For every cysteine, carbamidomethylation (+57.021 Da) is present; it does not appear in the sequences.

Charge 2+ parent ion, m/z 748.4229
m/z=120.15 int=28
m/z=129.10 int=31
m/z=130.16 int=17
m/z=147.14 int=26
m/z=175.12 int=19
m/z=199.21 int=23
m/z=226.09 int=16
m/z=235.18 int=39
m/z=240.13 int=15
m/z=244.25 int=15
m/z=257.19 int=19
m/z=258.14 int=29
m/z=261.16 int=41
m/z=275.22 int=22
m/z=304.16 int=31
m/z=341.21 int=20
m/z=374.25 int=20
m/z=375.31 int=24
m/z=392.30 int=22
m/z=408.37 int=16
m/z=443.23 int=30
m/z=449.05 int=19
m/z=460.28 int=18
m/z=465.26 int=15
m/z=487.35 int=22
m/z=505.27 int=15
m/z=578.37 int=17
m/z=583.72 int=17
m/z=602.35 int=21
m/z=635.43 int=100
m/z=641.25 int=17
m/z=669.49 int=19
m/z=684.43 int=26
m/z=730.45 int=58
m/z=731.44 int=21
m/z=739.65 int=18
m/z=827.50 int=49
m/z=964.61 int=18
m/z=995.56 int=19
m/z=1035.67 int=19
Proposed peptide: LLPHAHPQDLVQK
ID confidence: confident, 99%
Mods: none
Elemental formula: C68H110N20O18
Calculated monoisotopic mass: 1494.8307 Da
Neutral mass: 1494.831 Da
Residues the ladder does not order: P3-H4
Peak identities:
m/z=120.15 int=28 annotation=unassigned
m/z=129.10 int=31 annotation=y1-H2O
m/z=130.16 int=17 annotation=unassigned
m/z=147.14 int=26 annotation=y1
m/z=175.12 int=19 annotation=unassigned
m/z=199.21 int=23 annotation=a2
m/z=226.09 int=16 annotation=unassigned
m/z=235.18 int=39 annotation=unassigned
m/z=240.13 int=15 annotation=unassigned
m/z=244.25 int=15 annotation=unassigned
m/z=257.19 int=19 annotation=y2-H2O
m/z=258.14 int=29 annotation=y2-NH3
m/z=261.16 int=41 annotation=unassigned
m/z=275.22 int=22 annotation=y2
m/z=304.16 int=31 annotation=unassigned
m/z=341.21 int=20 annotation=unassigned
m/z=374.25 int=20 annotation=y3
m/z=375.31 int=24 annotation=unassigned
m/z=392.30 int=22 annotation=unassigned
m/z=408.37 int=16 annotation=unassigned
m/z=443.23 int=30 annotation=b4-H2O
m/z=449.05 int=19 annotation=unassigned
m/z=460.28 int=18 annotation=unassigned
m/z=465.26 int=15 annotation=unassigned
m/z=487.35 int=22 annotation=y4
m/z=505.27 int=15 annotation=b9(2+)
m/z=578.37 int=17 annotation=unassigned
m/z=583.72 int=17 annotation=unassigned
m/z=602.35 int=21 annotation=y5
m/z=635.43 int=100 annotation=y11(2+)
m/z=641.25 int=17 annotation=unassigned
m/z=669.49 int=19 annotation=b6
m/z=684.43 int=26 annotation=unassigned
m/z=730.45 int=58 annotation=y6
m/z=731.44 int=21 annotation=y6 iso1
m/z=739.65 int=18 annotation=p-H2O(2+)
m/z=827.50 int=49 annotation=y7
m/z=964.61 int=18 annotation=y8
m/z=995.56 int=19 annotation=unassigned
m/z=1035.67 int=19 annotation=y9

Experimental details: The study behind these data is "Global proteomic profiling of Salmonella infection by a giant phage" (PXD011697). The sample material stems from Salmonella phage SPN3US. Recorded for this sample: material: cells; medium: M9CA medium with glucose. Enzyme: trypsin. Instrument = Orbitrap Fusion Lumos. Fragment masses are of low resolution, good to about 0.5 m/z.